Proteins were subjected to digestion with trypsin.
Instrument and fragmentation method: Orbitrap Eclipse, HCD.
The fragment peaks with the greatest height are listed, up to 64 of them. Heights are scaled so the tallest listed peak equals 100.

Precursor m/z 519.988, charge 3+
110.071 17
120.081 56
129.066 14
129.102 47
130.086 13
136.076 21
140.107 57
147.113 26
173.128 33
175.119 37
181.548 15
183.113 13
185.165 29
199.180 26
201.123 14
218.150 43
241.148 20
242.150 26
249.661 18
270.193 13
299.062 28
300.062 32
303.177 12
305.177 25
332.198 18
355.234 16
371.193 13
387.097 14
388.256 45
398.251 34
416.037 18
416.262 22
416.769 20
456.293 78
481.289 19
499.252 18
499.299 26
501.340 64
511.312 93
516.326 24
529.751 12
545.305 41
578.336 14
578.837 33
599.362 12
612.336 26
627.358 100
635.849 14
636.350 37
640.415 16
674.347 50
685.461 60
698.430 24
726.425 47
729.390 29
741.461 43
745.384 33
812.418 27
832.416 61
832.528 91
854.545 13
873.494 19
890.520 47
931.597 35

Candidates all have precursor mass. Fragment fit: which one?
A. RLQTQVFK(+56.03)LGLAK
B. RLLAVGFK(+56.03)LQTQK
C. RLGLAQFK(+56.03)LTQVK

Best fit: A
The counts of b and y ions that match are 14 for A, 2 for B and 2 for C.

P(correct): 0.90
Assignments:
* 120.081 = Imm-F
* 129.102 = y(1)-H2O
* 130.086 = y(1)-NH3
* 147.113 = y(1)
* 201.123 = y(2)-NH3
* 218.150 = y(2)
* 241.148 = b(4)-H2O^2
* 242.150 = GLA internal
* 270.193 = b(2)
* 305.177 = b(5)-H2O^2
* 355.234 = K(+56.03)LG internal
* 388.256 = y(4)
* 398.251 = b(3)
* 416.769 = y(7)^2
* 481.289 = b(4)-H2O
* 499.299 = b(4)
* 501.340 = y(5)
* 599.362 = a(5)
* 627.358 = b(5)
* 685.461 = y(6)
* 698.430 = a(6)
* 726.425 = b(6)
* 832.528 = y(7)
* 873.494 = b(7)
* 931.597 = y(8)